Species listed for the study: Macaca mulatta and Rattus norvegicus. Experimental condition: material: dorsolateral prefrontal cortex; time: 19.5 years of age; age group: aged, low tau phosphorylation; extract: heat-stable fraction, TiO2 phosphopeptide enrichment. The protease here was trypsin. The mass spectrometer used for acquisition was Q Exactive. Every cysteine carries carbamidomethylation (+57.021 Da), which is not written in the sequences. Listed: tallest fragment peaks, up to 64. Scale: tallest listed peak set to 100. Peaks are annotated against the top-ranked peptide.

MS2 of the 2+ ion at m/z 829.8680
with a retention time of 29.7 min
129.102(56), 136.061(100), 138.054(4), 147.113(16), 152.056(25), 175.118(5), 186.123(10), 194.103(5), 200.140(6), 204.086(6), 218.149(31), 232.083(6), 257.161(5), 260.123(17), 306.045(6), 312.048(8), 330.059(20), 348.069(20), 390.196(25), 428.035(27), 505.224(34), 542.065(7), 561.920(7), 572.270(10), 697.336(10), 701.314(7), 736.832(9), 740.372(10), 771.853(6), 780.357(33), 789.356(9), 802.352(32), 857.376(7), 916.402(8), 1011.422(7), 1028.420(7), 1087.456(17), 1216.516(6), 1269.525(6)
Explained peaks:
129.102: y1-H2O
147.113: y1
200.140: y2-H2O
218.149: y2
257.161: int AGK
390.196: y4
505.224: y5
701.314: y14(2+)
736.832: y15(2+)
802.352: y8
857.376: b9
916.402: y9
1216.516: y12
1269.525: b13
Best candidate: ADAGKDANNPAEDGDAK
How sure: confident
PTMs: none
Theoretical neutral mass: 1657.7180 Da
Bonds covered: 9 of 16
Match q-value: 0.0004
Stretches of unproven order: A1-D2, G4-K5, D6-N8, P10-E12, G14-D15